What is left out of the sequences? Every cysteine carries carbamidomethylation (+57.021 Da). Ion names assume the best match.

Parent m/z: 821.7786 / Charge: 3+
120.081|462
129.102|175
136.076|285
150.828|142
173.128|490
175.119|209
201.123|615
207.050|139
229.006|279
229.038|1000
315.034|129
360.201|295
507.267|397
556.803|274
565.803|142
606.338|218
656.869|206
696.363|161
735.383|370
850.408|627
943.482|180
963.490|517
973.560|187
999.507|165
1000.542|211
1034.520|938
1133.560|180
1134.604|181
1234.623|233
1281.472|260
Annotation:
y10 1034.520
y8 850.408
b2 201.123
y9 963.490
a2 173.128
immonium F 120.081
y5 507.267
y7 735.383
y4 360.201
y12 1234.623
y6 606.338
y1 175.119
b13-H2O++ 656.869
b9 973.560
Match: SLIGVDKFLGQATVALDEVFGAGR
Confidence in the match: very likely
Modifications: none
Molecular formula: C111H179N29O34
From protein: Rab11 family-interacting protein 5 (RAB11FIP5, Q9BXF6)
Residues: 116-139
Species: Homo sapiens
Observed mass: 2462.314 Da
Stretches of unproven order: S1-L2, I3-L9, G10-A12, T13-V14, G21-G23

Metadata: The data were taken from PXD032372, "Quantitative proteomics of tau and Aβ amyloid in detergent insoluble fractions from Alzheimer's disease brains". The analysed material came from Homo sapiens. Experimental condition: material: frontal cortex; clinical group: Alzheimer's disease. The protease here was trypsin. How were the spectra acquired? On Orbitrap Eclipse, using HCD.